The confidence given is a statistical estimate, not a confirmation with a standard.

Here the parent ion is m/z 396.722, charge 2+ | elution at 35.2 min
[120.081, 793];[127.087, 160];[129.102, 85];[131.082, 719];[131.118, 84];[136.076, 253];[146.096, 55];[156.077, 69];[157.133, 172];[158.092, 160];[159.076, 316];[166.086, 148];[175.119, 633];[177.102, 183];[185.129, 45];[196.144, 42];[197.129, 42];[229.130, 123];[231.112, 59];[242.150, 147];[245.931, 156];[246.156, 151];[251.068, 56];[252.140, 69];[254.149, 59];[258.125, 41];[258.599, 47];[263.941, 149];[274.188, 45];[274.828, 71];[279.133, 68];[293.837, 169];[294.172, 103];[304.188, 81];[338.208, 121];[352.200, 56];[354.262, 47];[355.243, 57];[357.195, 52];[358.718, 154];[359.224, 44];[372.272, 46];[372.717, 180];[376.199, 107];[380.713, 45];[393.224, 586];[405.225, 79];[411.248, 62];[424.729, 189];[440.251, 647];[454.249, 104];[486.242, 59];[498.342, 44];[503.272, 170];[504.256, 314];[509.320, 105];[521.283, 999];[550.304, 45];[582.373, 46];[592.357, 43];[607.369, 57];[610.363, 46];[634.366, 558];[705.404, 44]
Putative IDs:
1) SAIQFAR - 0.99
PTMs: none
Monoisotopic mass: 791.4290 Da
Intensity explained: 57%
Backbone bonds with an ion: 6 of 6
Measured neutral mass: 791.429 Da
Order taken from the database: none
Peak assignments:
* 120.08 = immonium F
* 131.08 = a2
* 157.13 = internal-AI-CO
* 158.09 = y1-NH3
* 159.08 = b2
* 175.12 = y1
* 185.13 = internal-AI
* 229.13 = y2-NH3
* 242.15 = internal-IQ
* 246.16 = y2
* 254.15 = b3-H2O
* 376.20 = y3-NH3
* 393.22 = y3
* 503.27 = y4-H2O
* 504.26 = y4-NH3
* 521.28 = y4
* 634.37 = y5
* 705.40 = y6

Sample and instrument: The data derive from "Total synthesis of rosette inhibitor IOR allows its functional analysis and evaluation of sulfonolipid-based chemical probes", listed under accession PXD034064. Protease for the digest: trypsin.